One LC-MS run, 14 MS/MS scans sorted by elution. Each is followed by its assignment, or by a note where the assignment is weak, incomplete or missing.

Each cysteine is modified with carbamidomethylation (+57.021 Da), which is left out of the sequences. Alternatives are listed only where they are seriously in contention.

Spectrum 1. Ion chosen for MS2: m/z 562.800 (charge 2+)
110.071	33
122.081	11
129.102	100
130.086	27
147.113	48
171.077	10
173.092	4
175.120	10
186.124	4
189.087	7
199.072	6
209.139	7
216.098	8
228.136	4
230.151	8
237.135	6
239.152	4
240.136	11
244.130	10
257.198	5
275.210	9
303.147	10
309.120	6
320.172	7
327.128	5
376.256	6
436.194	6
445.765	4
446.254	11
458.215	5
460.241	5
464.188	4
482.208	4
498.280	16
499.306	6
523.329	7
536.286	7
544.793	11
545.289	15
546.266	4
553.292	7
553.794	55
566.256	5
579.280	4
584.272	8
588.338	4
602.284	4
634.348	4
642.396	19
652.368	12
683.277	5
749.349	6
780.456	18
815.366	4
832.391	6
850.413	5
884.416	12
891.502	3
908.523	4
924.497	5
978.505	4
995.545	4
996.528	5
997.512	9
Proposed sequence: ESQKEFTKK
Conf.: 99%
Peak assignments: 147.113 (y1), 275.210 (y2), 376.256 (y3), 523.329 (y4), 652.368 (y5), 780.456 (y6), 908.523 (y7), 995.545 (y8), 498.280 (y8^2+), 602.284 (b5), 749.349 (b6), 978.505 (b8), 129.102 (y1-H2O), 130.086 (y1-NH3), 257.198 (y2-H2O), 634.348 (y5-H2O), 891.502 (y7-NH3), 445.765 (y7-H2O^2+), 446.254 (y7-NH3^2+), 199.072 (b2-H2O), 327.128 (b3-H2O), 584.272 (b5-H2O), 832.391 (b7-H2O), 189.087 (a2), 553.794 (p-H2O^2+), 216.098 (int SQ), 230.151 (int TK)

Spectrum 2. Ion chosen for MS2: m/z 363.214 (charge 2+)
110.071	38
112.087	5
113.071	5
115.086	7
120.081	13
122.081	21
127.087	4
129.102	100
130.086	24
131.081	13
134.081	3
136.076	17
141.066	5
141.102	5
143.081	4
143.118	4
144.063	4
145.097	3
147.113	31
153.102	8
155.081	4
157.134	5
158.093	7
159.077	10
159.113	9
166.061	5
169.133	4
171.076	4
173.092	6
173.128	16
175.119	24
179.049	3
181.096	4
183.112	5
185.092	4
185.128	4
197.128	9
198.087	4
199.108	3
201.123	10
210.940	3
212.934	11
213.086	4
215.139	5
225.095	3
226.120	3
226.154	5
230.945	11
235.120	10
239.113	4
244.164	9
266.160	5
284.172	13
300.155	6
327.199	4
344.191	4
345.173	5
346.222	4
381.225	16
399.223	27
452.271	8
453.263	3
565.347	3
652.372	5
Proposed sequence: none found

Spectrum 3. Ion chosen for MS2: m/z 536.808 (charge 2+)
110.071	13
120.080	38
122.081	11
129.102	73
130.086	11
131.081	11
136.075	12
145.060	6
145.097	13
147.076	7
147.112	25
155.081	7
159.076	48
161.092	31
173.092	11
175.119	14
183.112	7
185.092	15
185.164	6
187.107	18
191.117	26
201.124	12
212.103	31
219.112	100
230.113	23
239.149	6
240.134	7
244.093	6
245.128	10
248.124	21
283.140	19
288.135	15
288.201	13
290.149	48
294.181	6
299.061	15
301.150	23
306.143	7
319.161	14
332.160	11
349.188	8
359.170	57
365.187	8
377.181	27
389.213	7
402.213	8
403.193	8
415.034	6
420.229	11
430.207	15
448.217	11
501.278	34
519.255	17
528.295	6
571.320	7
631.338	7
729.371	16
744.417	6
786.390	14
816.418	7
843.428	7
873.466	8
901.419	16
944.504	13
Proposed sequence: KAELAAAEAAK
Conf.: 85%
Peak assignments: 147.112 (y1), 631.338 (y7), 744.417 (y8), 873.466 (y9), 944.504 (y10), 129.102 (y1-H2O), 130.086 (y1-NH3), 201.124 (y2-NH3), 183.112 (b2-NH3), 528.295 (p-NH3^2+)
Likely interfering peptide: ATDGPMPQTR, 2+, precursor 537.26. Ions: 173.092 (b2), 175.119 (y1), 501.278 (y4), 729.371 (y6), 786.390 (y7), 901.419 (y8)

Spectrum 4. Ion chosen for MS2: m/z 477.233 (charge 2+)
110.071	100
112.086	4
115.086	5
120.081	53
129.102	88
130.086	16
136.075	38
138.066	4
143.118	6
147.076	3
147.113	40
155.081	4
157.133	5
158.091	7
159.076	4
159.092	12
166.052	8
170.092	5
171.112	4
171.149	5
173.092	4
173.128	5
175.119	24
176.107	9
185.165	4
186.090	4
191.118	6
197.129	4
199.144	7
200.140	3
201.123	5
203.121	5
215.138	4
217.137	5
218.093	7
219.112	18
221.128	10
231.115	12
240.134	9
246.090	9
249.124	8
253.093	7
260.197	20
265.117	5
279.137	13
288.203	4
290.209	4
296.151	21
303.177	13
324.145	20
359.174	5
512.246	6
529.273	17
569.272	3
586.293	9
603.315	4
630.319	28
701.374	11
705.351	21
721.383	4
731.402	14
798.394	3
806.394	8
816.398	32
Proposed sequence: HWTPEQR
Conf.: 80%
Peak assignments: 175.119 (y1), 303.177 (y2), 529.273 (y4), 630.319 (y5), 816.398 (y6), 324.145 (b2), 158.091 (y1-NH3), 512.246 (y4-NH3), 798.394 (y6-H2O), 296.151 (a2), 110.071 (immonium H), 112.086 (immonium R-NH3), 159.092 (immonium W)

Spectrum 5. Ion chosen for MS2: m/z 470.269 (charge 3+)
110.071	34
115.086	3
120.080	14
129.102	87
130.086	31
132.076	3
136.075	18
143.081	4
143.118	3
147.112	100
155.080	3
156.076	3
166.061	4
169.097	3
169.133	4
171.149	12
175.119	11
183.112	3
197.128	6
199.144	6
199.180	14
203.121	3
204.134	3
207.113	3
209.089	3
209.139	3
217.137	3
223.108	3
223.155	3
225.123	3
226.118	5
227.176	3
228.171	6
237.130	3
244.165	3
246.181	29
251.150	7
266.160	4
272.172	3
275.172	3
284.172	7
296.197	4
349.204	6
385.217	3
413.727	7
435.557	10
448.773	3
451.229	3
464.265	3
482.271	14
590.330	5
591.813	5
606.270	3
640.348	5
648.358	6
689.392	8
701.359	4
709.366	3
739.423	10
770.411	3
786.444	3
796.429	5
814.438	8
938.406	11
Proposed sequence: IIDRNTTIPTHK
Conf.: 98%
Peak assignments: 147.112 (y1), 284.172 (y2), 385.217 (y3), 482.271 (y4), 591.813 (y10^2+), 648.358 (y11^2+), 227.176 (b2), 814.438 (b7), 464.265 (b8^2+), 129.102 (y1-H2O), 130.086 (y1-NH3), 266.160 (y2-H2O), 796.429 (b7-H2O), 199.180 (a2), 786.444 (a7), 110.071 (immonium H)

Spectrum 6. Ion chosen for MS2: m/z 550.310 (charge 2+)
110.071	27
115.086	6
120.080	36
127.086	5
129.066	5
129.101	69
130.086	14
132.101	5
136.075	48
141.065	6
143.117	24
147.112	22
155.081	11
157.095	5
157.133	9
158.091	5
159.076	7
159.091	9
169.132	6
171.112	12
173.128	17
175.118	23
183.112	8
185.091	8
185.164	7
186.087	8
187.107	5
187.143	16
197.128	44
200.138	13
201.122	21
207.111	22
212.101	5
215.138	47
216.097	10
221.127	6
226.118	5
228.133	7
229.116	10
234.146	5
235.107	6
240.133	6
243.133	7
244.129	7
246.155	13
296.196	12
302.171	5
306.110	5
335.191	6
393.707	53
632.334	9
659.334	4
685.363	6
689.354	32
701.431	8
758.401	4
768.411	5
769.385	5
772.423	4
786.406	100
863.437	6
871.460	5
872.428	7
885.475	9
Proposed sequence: LTVPGGTVEAR
Conf.: 95%
Peak assignments: 175.118 (y1), 246.155 (y2), 632.334 (y6), 689.354 (y7), 786.406 (y8), 393.707 (y8^2+), 885.475 (y9), 215.138 (b2), 158.091 (y1-NH3), 769.385 (y8-NH3), 197.128 (b2-H2O), 296.196 (b3-H2O), 187.143 (a2), 212.101 (int PGG), 216.097 (int GGT)

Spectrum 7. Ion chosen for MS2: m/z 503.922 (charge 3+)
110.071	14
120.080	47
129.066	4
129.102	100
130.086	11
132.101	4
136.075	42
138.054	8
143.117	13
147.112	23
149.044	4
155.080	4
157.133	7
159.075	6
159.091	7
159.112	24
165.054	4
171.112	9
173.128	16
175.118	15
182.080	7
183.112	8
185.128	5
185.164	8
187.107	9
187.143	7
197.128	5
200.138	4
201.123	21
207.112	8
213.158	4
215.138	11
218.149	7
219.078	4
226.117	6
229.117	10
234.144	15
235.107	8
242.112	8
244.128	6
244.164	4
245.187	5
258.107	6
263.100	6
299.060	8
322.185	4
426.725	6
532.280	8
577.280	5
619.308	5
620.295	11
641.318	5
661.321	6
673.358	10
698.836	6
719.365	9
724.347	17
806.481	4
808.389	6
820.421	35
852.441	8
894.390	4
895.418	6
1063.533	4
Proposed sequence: LDFADGTLTMNLAK
Conf.: 50%
Peak assignments: 147.112 (y1), 218.149 (y2), 1063.533 (y10), 532.280 (y10^2+), 641.318 (y12^2+), 698.836 (y13^2+), 229.117 (b2), 129.102 (y1-H2O), 130.086 (y1-NH3), 200.138 (y2-H2O), 201.123 (a2), 120.080 (immonium F)

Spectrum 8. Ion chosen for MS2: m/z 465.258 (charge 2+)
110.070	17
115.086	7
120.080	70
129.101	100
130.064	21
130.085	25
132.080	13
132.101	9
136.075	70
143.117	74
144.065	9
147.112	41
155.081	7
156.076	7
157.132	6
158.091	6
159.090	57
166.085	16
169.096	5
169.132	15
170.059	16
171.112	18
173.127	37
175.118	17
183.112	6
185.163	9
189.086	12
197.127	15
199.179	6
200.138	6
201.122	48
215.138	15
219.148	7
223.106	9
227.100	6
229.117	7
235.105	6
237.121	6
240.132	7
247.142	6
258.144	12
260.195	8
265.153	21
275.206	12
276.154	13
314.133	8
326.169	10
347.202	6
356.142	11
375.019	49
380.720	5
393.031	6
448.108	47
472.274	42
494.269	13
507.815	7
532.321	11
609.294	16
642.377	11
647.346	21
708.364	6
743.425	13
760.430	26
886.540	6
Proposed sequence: WTGIPVEK
Conf.: 90%
Peak assignments: 147.112 (y1), 276.154 (y2), 472.274 (y4), 642.377 (y6), 743.425 (y7), 129.101 (y1-H2O), 130.085 (y1-NH3), 258.144 (y2-H2O), 159.090 (immonium W)

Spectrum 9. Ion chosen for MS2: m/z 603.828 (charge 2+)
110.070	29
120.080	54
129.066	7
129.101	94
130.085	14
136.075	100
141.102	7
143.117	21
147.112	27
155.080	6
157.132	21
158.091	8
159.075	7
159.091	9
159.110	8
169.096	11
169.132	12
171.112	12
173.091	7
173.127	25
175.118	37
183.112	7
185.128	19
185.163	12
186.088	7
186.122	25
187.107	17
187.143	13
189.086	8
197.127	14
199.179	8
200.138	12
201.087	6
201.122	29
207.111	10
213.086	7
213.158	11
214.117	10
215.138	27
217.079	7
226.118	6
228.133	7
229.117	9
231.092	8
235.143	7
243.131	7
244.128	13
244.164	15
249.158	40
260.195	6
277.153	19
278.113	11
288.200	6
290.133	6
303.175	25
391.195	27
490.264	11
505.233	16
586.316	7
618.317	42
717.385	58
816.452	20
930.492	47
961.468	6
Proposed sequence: LYNVVISDGAR
Conf.: 98%
Peak assignments: 175.118 (y1), 303.175 (y3), 505.233 (y5), 618.317 (y6), 717.385 (y7), 816.452 (y8), 930.492 (y9), 277.153 (b2), 391.195 (b3), 490.264 (b4), 158.091 (y1-NH3), 249.158 (a2), 136.075 (immonium Y)

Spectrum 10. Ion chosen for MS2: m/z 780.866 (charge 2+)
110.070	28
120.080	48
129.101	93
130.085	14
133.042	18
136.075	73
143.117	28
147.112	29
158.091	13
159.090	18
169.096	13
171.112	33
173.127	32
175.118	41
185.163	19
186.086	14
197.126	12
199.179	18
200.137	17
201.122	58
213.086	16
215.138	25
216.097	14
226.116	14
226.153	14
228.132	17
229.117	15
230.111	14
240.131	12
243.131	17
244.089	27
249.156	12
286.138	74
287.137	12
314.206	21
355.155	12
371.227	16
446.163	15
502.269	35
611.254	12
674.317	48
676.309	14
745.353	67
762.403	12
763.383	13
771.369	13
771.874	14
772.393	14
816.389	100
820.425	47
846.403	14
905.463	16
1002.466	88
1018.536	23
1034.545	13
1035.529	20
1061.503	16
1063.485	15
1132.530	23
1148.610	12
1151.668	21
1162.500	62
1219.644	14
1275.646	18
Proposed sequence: IGDLCWAAGDQQAR
Conf.: 99%
Peak assignments: 175.118 (y1), 502.269 (y4), 674.317 (y6), 745.353 (y7), 816.389 (y8), 1002.466 (y9), 1162.500 (y10), 171.112 (b2), 286.138 (b3), 158.091 (y1-NH3), 143.117 (a2), 244.089 (int AGD), 133.042 (immonium C(cam)), 159.090 (immonium W)

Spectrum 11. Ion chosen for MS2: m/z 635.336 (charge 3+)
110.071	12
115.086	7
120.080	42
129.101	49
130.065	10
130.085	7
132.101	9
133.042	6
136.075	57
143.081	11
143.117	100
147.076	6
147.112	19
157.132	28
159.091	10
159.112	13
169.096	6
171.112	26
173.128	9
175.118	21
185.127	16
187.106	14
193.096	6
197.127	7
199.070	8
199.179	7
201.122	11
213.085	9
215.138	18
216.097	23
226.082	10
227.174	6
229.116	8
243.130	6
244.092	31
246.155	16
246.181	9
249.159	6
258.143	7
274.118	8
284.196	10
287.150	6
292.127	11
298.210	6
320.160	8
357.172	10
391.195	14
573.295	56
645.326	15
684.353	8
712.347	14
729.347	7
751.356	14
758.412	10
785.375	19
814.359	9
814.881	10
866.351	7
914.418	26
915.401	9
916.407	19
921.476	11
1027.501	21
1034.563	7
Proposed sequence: IAQGEQDKLYLGNLDAR
Conf.: 90%
Peak assignments: 175.118 (y1), 246.155 (y2), 645.326 (y6), 758.412 (y7), 921.476 (y8), 1034.563 (y9), 185.127 (b2), 157.132 (a2), 136.075 (immonium Y)

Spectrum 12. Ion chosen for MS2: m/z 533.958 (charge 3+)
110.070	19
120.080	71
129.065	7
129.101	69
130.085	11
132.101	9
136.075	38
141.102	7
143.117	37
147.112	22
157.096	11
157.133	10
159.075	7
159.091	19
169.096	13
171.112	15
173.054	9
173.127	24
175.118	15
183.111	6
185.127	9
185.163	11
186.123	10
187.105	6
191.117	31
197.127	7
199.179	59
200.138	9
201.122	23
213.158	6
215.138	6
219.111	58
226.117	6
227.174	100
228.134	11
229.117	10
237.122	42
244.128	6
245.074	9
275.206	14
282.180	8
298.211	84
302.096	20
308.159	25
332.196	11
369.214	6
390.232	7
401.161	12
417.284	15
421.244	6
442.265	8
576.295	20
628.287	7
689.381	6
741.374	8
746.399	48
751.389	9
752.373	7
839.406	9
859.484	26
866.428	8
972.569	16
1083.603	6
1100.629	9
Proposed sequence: none found

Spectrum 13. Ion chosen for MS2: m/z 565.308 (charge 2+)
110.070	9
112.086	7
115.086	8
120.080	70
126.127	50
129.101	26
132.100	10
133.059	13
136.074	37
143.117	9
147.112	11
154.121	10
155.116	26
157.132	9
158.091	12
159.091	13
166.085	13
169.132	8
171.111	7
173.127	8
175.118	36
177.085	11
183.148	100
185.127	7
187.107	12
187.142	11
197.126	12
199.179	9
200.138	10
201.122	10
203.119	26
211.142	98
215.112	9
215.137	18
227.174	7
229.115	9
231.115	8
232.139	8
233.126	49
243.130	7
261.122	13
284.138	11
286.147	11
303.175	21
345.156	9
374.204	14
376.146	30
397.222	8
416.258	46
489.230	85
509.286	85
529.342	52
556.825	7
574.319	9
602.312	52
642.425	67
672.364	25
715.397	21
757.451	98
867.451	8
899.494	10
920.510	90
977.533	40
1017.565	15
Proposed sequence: VMNLPWIEK
Conf.: 30%
Peak assignments: 147.112 (y1), 672.364 (y5), 899.494 (y7), 231.115 (b2), 345.156 (b3), 129.101 (y1-H2O), 203.119 (a2), 159.091 (immonium W)

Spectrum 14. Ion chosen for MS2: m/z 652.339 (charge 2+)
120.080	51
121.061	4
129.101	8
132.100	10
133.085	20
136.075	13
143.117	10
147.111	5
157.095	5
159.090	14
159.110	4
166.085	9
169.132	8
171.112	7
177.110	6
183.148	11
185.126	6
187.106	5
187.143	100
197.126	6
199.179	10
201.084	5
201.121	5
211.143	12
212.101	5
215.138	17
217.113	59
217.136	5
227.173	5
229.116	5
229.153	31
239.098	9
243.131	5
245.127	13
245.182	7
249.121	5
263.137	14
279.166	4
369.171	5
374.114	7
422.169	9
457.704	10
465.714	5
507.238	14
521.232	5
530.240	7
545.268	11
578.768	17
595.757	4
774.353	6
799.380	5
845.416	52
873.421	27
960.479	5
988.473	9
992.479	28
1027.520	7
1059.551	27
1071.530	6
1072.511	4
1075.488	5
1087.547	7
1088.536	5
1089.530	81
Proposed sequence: unassigned

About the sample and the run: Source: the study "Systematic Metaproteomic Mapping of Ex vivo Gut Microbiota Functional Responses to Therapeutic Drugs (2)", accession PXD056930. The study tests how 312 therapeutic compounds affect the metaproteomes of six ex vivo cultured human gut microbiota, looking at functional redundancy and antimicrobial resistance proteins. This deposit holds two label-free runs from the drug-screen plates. Proteolysis was carried out with trypsin. Precursors were fragmented using HCD; instrument: Orbitrap Exploris 480.